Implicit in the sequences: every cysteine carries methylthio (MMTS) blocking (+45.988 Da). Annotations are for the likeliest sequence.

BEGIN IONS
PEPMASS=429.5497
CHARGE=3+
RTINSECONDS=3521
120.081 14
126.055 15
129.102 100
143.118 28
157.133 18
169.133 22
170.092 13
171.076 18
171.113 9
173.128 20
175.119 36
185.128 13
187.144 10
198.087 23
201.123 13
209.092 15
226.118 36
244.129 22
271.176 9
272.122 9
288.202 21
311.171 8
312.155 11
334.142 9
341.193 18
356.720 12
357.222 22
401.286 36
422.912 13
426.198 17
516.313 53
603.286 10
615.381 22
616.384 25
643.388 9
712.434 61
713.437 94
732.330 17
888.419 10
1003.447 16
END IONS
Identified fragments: 341.193 y3, 603.286 y5, 732.330 y6, 888.419 y8, 1003.447 y9, 185.128 b2, 129.102 y1-H2O, 157.133 a2, 120.081 F immonium
Best match: IAVDGVEFDHGK
Conf.: highly likely, 90%
Lower-ranked matches: none found
Modifications: none; Formula: C57H87N15O19; Share of listed intensity explained: 23%; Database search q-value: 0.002; Measured neutral mass: 1285.627 Da; Residues the ladder does not order: I1-A2, G5-V6, F8-D9, H10-K12
Probable second peptide in the scan: QSIDKPVDILR (3+), giving 175.119 y1, 288.202 y2, 401.286 y3, 516.313 y4, 615.381 y5, 712.434 y6

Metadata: Sample: Marchantia polymorpha. Protease used: trypsin. MS instrument: Orbitrap Exploris 480 | fragmentation: HCD.